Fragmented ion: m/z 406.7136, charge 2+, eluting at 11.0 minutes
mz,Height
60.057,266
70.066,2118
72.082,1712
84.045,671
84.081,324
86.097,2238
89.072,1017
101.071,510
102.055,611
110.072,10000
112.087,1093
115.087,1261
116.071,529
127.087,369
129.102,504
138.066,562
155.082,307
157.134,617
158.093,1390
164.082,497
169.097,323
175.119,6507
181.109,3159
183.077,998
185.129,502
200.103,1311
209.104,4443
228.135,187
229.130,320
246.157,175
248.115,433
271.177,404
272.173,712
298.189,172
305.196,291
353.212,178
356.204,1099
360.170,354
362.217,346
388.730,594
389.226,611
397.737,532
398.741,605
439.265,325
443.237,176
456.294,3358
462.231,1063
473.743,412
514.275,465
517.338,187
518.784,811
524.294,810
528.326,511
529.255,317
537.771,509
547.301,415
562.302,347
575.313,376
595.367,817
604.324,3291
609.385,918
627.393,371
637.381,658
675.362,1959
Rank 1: HAGGIMAR (prob. 0.99)
Elemental formula: C33H57N13O9S; Bond coverage: 5 of 7; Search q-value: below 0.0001; Source protein: Acyl-CoA transferases/carnitine dehydratase (FRAAL4675, Q0RGR9); Protein's organism: Frankia alni; Residues whose order the peaks leave open: G4-M6
Peaks accounted for: y1 175.119, y2 246.157, y5 547.301, y6 604.324, y7 675.362, b2 209.104, y1-NH3 158.093, y2-NH3 229.130, y3-NH3 360.170, b3-H2O 248.115, a2 181.109, internal GGI 228.135, imm. L/I 86.097, imm. H 110.072, imm. R-NH3 112.087
Likely co-fragmented peptide: AQRPALR/2 at m/z 406.25, with b2 200.103, b3 356.204, y4 456.294, b5 524.294, b6 637.381

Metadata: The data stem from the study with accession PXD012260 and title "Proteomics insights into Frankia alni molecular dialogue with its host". The sample was sourced from Frankia alni ACN14a. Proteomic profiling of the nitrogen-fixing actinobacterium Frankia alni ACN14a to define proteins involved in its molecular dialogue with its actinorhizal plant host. The sample: strain: ACN14a. Digestion: trypsin. The instrument was Q Exactive.